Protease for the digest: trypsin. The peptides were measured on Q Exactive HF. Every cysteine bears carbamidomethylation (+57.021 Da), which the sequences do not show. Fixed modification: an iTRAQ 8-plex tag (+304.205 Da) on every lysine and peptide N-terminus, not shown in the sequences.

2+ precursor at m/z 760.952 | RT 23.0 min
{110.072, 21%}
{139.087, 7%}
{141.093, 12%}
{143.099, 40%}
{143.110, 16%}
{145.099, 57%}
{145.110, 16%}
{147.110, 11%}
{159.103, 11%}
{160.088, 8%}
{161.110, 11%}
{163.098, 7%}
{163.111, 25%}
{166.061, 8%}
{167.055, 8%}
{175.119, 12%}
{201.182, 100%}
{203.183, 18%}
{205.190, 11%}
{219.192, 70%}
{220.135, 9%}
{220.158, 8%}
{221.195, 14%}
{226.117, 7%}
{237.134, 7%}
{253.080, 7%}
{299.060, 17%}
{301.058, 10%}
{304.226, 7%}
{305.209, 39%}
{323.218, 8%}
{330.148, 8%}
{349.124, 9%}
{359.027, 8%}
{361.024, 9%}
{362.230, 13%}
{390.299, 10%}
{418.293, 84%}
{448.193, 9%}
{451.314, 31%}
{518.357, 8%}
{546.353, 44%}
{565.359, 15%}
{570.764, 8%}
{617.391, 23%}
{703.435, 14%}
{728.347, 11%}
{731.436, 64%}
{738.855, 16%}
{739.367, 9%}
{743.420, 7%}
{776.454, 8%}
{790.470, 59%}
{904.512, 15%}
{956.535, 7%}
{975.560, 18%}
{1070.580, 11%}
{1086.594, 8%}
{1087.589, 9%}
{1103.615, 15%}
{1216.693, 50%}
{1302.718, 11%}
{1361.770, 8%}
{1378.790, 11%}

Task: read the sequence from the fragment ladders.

Precursor m/z 760.952, charge 2+, neutral mass 1519.889 Da.

y-ion series, C-terminus onward, starting at 19.018 (water plus a proton):
y1 451.314: +432.296 = K(+304.21)
y2 565.359: +114.045 = N
y4 790.470: +225.111 = a mass that would fit P + Q
y5 904.512: +114.042 = N
y6 975.560: +71.048 = A
y7 1103.615: +128.055 = Q
End of the y ladder to MH+: 417.28 = L/I with the terminal +304.21

The b ions, taken from the N-terminus, build up from a proton (1.007):
b1 418.293: +417.286 = L/I with the terminal +304.21
b2 546.353: +128.060 = Q
b3 617.391: +71.038 = A
b4 731.436: +114.045 = N
b6 956.535: +225.099 = a mass that would fit P + Q
b7 1070.580: +114.045 = N
MH+ less water exceeds the last b ion by 432.31, corresponding to K(+304.21)

Together the steps give LQAN[225.099 Da]NK, with each open stretch written as its mass. Leu and Ile weigh the same, so both are written L.

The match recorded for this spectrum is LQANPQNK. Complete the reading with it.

PQ weighs 225.111, for the gap of 225.099.
The peptide's calculated mass is 1519.893 Da.

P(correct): 99%
Fragment matches:
* 305.21 = tag ion
* 390.30 = a1
* 418.29 = b1
* 451.31 = y1
* 518.36 = a2
* 546.35 = b2
* 565.36 = y2
* 617.39 = b3
* 703.44 = a4
* 731.44 = b4
* 790.47 = y4
* 904.51 = y5
* 956.54 = b6
* 975.56 = y6
* 1070.58 = b7
* 1086.59 = y7-17
* 1087.59 = y7-17 13C
* 1103.62 = y7